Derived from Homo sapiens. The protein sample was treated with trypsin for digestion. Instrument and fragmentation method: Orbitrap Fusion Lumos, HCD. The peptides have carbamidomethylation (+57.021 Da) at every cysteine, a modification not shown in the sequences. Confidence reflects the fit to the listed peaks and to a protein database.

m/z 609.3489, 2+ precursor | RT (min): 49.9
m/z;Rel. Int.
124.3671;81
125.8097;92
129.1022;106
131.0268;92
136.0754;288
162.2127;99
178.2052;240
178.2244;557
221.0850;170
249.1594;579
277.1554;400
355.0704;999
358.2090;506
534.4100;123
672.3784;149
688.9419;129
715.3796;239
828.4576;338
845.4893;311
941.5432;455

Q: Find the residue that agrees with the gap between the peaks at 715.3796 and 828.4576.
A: A residue mass of 113.0841, that of leucine or isoleucine (L/I), matches the observed gap of 113.0780.

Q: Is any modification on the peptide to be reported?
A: Yes, namely a diglycine remnant of ubiquitin on K5.

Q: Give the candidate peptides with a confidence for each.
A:
1. YLILK[GG]DPNK [0.99]

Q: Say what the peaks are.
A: 358.2090 (y3); 715.3796 (y5); 828.4576 (y6); 941.5432 (y7); 277.1554 (b2); 129.1022 (y1-H2O); 249.1594 (a2); 136.0754 (Imm-Y)